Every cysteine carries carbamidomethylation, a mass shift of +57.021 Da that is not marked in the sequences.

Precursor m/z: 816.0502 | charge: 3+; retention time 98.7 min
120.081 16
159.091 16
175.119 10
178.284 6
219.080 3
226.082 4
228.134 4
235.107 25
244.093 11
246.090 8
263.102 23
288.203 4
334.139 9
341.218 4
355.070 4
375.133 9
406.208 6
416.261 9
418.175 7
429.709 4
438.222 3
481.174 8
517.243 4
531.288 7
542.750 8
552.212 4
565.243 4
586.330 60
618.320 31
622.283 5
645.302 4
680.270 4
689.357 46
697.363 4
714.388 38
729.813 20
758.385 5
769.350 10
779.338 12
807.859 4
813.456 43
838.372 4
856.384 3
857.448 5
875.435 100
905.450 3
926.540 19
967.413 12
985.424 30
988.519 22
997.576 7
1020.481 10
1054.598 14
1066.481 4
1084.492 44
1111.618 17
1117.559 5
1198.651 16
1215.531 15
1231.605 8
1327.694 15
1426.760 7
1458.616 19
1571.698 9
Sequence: (+26)-ELHSEFSEVMNEIWASDQIR
How sure: tentative
Lower-ranked matches: none found
Precursor neutral mass: 2445.129 Da
Labelled peaks: 120.081 immonium F; 159.091 immonium W; 175.119 y1; 226.082 int NE-H2O; 235.107 int FS; 244.093 int NE; 246.090 int MN; 288.203 y2; 375.133 int MNE; 406.208 b3; 416.261 y3; 429.709 y7-NH3^2; 438.222 y7^2; 531.288 y4; 542.750 b9^2; 618.320 y5; 622.283 b5; 689.357 y6; 729.813 b12^2; 769.350 b6; 838.372 b7-H2O; 856.384 b7; 875.435 y7; 967.413 b8-H2O; 985.424 b8; 988.519 y8; 1066.481 b9-H2O; 1084.492 b9; 1117.559 y9; 1215.531 b10; 1231.605 y10; 1458.616 b12; 1571.698 b13

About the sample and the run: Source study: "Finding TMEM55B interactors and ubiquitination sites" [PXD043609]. The biological material was derived from Homo sapiens. Conditions of this sample: strain: U2OS; material: cells; genotype: overexpression of TMEM55B-GFP; extract: GFP immunoprecipitation, gel bands. Protease: trypsin. Spectra were recorded on Orbitrap Fusion Lumos using HCD fragmentation.